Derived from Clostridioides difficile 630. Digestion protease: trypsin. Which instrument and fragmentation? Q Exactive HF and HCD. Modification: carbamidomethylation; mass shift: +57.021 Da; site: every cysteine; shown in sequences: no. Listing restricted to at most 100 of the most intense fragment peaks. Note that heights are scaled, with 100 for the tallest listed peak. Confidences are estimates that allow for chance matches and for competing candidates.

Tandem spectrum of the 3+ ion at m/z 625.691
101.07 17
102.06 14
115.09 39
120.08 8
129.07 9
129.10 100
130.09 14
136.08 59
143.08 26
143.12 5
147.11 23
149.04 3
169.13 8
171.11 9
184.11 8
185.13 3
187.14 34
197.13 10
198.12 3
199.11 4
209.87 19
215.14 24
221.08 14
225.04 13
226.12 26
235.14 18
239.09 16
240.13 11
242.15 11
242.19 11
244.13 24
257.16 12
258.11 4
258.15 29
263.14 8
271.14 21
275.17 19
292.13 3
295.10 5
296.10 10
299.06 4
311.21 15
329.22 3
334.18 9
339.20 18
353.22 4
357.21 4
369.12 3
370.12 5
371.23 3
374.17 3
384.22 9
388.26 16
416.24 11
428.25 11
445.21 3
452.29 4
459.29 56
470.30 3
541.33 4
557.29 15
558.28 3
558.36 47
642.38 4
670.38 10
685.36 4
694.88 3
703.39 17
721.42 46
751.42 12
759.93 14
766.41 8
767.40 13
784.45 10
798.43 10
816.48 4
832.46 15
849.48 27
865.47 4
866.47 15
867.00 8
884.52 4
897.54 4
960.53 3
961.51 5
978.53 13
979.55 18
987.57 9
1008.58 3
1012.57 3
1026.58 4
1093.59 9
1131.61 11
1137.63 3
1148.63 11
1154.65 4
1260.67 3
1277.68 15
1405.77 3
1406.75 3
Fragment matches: imm(Q) (101.07), imm(E) (102.06), a2 (115.09), y1-H2O (129.10), y1-NH3 (130.09), imm(Y) (136.08), b2 (143.08), int GL-CO (143.12), y1 (147.11), int GL (171.11), int AL (185.13), int TL-CO (187.14), int TL-H2O (197.13), int TL (215.14), b3-H2O (226.12), int YV-CO (235.14), int LQ (242.15), int LK (242.19), b3 (244.13), y2-H2O (257.16), y2-NH3 (258.15), int YV (263.14), y2 (275.17), int QY (292.13), a4 (329.22), int YVA (334.18), b4-H2O (339.20), b4 (357.21), y3-NH3 (371.23), b8-NH3(2+) (384.22), y3 (388.26), int LKEG (428.25), b5-H2O (452.29), y4 (459.29), b5 (470.30), y5-NH3 (541.33), y5 (558.36), y12-NH3(2+) (694.88), y12(2+) (703.39), y6 (721.42), y13-NH3(2+) (751.42), y13(2+) (759.93), b8 (784.45), y14(2+) (816.48), y7-NH3 (832.46), y7 (849.48), y15(2+) (867.00), b9 (897.54), y8-H2O (960.53), y8-NH3 (961.51), y8 (978.53), b10-H2O (1008.58), b10 (1026.58), y10-NH3 (1131.61), y10 (1148.63), b11 (1154.65), y11 (1277.68), y12 (1405.77)
Peptide: AATLLKEGLEQYVALQK
Confidence: secure
Molecular formula: C85H143N21O26 | Bonds covered: 15 of 16 | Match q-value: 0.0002 | Protein: Aminotransferase (aspB, Q18BK6) | Protein positions: 382-398 | Protein's organism: Clostridioides difficile | Order not fixed by the main ion series: none